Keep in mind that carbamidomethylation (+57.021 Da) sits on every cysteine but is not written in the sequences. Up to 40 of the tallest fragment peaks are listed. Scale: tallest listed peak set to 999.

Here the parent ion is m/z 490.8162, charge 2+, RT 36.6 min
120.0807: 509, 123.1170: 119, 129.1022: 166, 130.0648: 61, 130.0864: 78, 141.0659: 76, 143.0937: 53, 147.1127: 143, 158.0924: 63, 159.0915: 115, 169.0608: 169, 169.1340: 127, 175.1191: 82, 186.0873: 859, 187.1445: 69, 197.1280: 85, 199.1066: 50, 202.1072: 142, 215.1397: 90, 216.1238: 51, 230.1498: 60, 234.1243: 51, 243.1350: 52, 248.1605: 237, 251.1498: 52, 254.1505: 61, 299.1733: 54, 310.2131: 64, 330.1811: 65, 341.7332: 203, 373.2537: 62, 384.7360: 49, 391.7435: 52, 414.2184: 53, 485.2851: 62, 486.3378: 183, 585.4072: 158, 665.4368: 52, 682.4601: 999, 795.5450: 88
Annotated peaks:
- 175.1191: y1 +R
- 373.2537: y3 +VV
- 486.3378: y4 +L
- 585.4072: y5 +V
- 682.4601: y6 +P
- 341.7332: y6++
- 795.5450: y7 +L
- 186.0873: b2 +AN
- 299.1733: b3 +L
- 665.4368: y6-NH3
- 169.0608: b2-NH3
- 158.0924: a2
- 169.1340: int. PV-CO
- 197.1280: int. PV
- 310.2131: int. LPV
Match: ANLPVLVVR, near certain
Theoretical neutral mass: 979.6179 Da; Precursor error: -0.0 ppm; Explained intensity: 56%; From protein: Universal stress protein G (uspG, Q8XBT3); Position in protein: 134-142; Organism: Escherichia coli; Order not fixed by the main ion series: A1-N2

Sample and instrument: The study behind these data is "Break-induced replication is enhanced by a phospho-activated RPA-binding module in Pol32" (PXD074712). Species listed for the study: Escherichia coli and Saccharomyces cerevisiae. Conditions of this sample: material: recombinant Trx-Pol32 RBM (aa 248-264) fusion protein expressed in E. coli; treatment: in vitro kinase reaction with TAP-tagged Cdc7. Digestion was done with trypsin. Instrument and fragmentation method: Orbitrap Exploris 480, HCD.